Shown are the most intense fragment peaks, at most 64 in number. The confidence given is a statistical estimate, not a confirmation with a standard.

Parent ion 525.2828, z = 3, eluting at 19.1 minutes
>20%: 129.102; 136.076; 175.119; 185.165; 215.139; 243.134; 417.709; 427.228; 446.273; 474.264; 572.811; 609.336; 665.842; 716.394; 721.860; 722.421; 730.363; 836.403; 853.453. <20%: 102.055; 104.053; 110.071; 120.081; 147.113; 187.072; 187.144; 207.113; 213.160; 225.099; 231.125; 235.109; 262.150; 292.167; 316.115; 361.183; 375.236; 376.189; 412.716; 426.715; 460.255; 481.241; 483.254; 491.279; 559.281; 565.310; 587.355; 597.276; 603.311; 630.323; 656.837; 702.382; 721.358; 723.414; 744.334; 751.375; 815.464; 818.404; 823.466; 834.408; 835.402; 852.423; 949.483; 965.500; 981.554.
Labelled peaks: 175.119: y(1), 262.150: y(2), 375.236: y(3), 446.273: y(4), 609.336: y(5), 722.421: y(6), 823.466: y(7), 565.310: b(5), 751.375: b(7), 376.189: b(7)²⁺, 852.423: b(8), 426.715: b(8)²⁺, 965.500: b(9), 483.254: b(9)²⁺, 834.408: b(8)-H2O, 835.402: b(8)-NH3, 417.709: b(8)-H2O²⁺, 102.055: imm E, 110.071: imm H, 136.076: imm Y
Match: HKVEAGETLYAISR (confident, 98%)
Modifications: none
Elemental formula: C69H112N20O22
Mass error: +0.4 ppm
Explained intensity: 36%
Bond coverage: 8 of 13
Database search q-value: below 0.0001
Protein match: Peptidoglycan hydrolase (Celly_0685, F0RBQ3)
Residues: 234-247
Protein's organism: Cellulophaga lytica
Measured neutral mass: 1572.827 Da
Residues the ladder does not order: H1-A5, G6-E7

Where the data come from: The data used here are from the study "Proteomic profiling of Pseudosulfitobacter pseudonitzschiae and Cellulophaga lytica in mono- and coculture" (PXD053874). Species in the dataset: Cellulophaga lytica and Pseudosulfitobacter pseudonitzschiae. Conditions of this sample: material: cells from agar colonies; medium: RMAR agar (1.2% agar). Proteins were digested with trypsin. These are HCD spectra acquired on Orbitrap Exploris 480.